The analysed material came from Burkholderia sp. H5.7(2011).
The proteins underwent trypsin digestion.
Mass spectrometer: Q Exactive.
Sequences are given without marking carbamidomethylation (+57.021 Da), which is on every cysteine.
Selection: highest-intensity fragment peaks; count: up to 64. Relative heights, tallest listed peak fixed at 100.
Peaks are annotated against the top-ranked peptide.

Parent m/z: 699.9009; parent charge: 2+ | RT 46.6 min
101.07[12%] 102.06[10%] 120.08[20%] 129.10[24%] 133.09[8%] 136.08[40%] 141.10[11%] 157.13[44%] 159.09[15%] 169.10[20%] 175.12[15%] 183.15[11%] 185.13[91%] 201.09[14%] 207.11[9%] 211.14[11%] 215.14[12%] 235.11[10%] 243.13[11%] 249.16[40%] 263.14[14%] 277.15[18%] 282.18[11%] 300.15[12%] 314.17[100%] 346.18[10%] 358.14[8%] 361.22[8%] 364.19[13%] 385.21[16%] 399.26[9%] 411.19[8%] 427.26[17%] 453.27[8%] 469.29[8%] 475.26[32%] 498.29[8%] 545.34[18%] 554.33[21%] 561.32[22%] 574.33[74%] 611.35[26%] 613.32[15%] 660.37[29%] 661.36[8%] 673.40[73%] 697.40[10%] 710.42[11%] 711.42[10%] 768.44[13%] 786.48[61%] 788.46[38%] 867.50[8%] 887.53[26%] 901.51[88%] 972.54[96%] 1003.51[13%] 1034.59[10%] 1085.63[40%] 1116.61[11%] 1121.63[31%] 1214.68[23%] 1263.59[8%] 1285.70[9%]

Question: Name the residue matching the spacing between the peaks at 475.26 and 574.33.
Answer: Observed difference: 99.07. Matching residue: valine (V). Residue mass: 99.07.

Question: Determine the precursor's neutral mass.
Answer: It comes to 1397.787 Da, via (m/z − 1.00728) × 2.

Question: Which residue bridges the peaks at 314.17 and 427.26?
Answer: The gap equals 113.09 and corresponds to leucine or isoleucine (L/I), which has a residue mass of 113.08.

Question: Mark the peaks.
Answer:
102.06 → imm E
157.13 → a2
185.13 → b2
201.09 → int(AE)
215.14 → int(EL-28)
243.13 → int(EL)
300.15 → int(LAD)
314.17 → b3
361.22 → y3
385.21 → int(AELA)
399.26 → a4
427.26 → b4
469.29 → int(VVNR)
475.26 → y4
498.29 → b5
574.33 → y5
613.32 → b6
673.40 → y6
786.48 → y7
901.51 → y8
972.54 → y9
1085.63 → y10
1214.68 → y11
1285.70 → y12

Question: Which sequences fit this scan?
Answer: LAELADLVVNRVS
Assignment confidence: 0.99
Another precursor seems to contribute: YLSFVKDVLASR, 2+, precursor 699.39. Ions: y1 175.12, b2 277.15, b3 364.19, y5 545.34, y6 660.37, y7 788.46, y8 887.53, y9 1034.59, y10 1121.63